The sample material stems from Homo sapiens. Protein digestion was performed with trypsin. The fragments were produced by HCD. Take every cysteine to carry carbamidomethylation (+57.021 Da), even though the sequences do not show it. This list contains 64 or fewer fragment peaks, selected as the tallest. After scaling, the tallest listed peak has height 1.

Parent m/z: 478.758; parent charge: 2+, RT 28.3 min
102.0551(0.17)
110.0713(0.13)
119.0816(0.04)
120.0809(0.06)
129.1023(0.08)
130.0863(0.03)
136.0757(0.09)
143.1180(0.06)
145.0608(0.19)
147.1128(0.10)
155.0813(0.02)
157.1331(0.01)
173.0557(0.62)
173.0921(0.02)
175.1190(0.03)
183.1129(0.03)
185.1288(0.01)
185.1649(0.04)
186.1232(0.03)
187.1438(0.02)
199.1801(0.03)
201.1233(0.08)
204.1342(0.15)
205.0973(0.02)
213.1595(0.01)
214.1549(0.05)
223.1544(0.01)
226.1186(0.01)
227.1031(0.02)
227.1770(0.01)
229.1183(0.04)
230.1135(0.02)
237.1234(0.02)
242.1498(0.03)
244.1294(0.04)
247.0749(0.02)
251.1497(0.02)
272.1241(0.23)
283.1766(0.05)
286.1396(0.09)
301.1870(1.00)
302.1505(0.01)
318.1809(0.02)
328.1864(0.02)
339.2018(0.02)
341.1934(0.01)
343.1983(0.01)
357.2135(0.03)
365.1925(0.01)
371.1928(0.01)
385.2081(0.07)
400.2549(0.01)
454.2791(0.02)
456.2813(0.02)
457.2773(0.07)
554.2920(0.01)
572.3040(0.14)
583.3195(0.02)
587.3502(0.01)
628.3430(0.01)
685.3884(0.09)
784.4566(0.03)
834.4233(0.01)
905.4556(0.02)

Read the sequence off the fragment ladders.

The neutral mass calculated from the precursor m/z 478.758 and charge 2+ is 955.501 Da.

y ions: C-terminus first, starting mass water plus a proton (19.018):
y1 147.1128: +128.0950 = K
y2 204.1342: +57.0214 = G
y3 301.1870: +97.0528 = P
y4 400.2549: +99.0679 = V
y5 457.2773: +57.0224 = G
y6 572.3040: +115.0267 = D
y7 685.3884: +113.0844 = L/I
y8 784.4566: +99.0682 = V
What remains between the final y ion and the whole peptide (MH+)? 172.05 = perhaps D + G (order unknown)

For the b series, read from the N-terminus and start from a proton (1.007):
b(n) 173.0557: +172.0484 = perhaps D + G (order unknown)
b(n) 272.1241: +99.0684 = V
b(n) 385.2081: +113.0840 = L/I

What the steps support is {172.0484}VLDGVPGK; they leave the rest open. L stands for leucine or isoleucine, which have the same mass.

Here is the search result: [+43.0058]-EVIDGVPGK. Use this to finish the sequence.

[+43.0058]-E accounts for the 172.0484 gap (calc. 172.048).
The whole peptide comes to 955.497 Da, against 955.501 measured.

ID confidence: 99%
Interpreted peaks: 102.0551: E immonium | 129.1023: y1-H2O | 130.0863: y1-NH3 | 145.0608: a1 | 147.1128: y1 | 155.0813: internal PG | 173.0557: b1 | 185.1649: internal VI-CO | 186.1232: y2-H2O | 201.1233: internal ID-CO | 204.1342: y2 | 213.1595: internal VI | 229.1183: internal ID | 244.1294: a2 | 272.1241: b2 | 283.1766: y3-H2O | 286.1396: internal IDG | 301.1870: y3 | 328.1864: internal VID | 343.1983: y7 2+ | 357.2135: a3 | 385.2081: b3 | 400.2549: y4 | 457.2773: y5 | 554.2920: y6-H2O | 572.3040: y6 | 685.3884: y7 | 784.4566: y8